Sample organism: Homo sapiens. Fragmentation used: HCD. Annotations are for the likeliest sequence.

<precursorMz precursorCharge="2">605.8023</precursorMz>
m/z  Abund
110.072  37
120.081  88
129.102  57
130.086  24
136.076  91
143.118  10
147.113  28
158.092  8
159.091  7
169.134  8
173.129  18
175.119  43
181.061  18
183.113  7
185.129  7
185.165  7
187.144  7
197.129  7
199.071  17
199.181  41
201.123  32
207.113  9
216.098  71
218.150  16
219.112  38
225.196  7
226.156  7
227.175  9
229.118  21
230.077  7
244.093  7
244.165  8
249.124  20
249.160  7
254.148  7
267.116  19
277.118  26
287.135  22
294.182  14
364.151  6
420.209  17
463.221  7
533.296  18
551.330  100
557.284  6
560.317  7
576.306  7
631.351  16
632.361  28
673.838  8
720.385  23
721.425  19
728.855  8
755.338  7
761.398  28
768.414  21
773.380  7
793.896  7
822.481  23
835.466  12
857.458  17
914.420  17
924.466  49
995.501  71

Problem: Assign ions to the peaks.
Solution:
147.113  y(1) +K
218.150  y(2) +A
420.209  y(4) +SD
533.296  y(5) +L
632.361  y(6) +V
761.398  y(7) +E
924.466  y(8) +Y
995.501  y(9) +A
216.098  b(2) +SQ
287.135  b(3) +A
129.102  y(1)-H2O
130.086  y(1)-NH3
201.123  y(2)-NH3
199.071  b(2)-NH3
773.380  b(7)-H2O
364.151  internal-AYE
463.221  internal-AYEV
136.076  immonium Y

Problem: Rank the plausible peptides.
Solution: SQAYEVLSDAK (prob. 99%)